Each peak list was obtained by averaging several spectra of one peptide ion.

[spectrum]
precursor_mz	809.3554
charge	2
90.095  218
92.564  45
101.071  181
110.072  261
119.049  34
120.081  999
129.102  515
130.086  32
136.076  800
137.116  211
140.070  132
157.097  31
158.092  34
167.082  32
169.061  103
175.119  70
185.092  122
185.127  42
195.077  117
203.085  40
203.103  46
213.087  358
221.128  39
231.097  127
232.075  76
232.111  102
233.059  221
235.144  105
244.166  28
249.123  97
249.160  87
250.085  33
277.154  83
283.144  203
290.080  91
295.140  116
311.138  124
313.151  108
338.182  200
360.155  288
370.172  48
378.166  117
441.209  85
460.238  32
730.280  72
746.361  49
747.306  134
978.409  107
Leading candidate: ETFYVCKPSQGAGQC
Probability correct: 0.90
Molecular formula: C69H104N18O23S2; Monoisotopic mass: 1616.6963 Da; Bond coverage: 5 of 14; Protein: Galactokinase (galK, P0A6T3)
Peak assignments: 120.081 (imm F); 136.076 (imm Y); 213.087 (b2-H2O); 360.155 (b3-H2O); 233.059 (y2-NH3); 283.144 (int. FY-CO); 101.071 (imm Q); 747.306 (y8); 231.097 (b2); 311.138 (int. FY); 185.092 (int. PS); 378.166 (b3); 295.140 (int. PSQ-H2O); 313.151 (int. PSQ); 978.409 (y10); 232.111 (int. CK); 249.123 (int. TF); 290.080 (y3-NH3); 441.209 (int. PSQGA); 232.075 (y2-H2O); 730.280 (y8-NH3); 370.172 (int. PSQG); 203.103 (a2); 203.085 (int. VC); 221.128 (int. TF-CO); 250.085 (y2); 167.082 (int. PS-H2O); 157.097 (int. PS-CO)

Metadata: The sample comes from Escherichia coli. Fragmentation technique: HCD.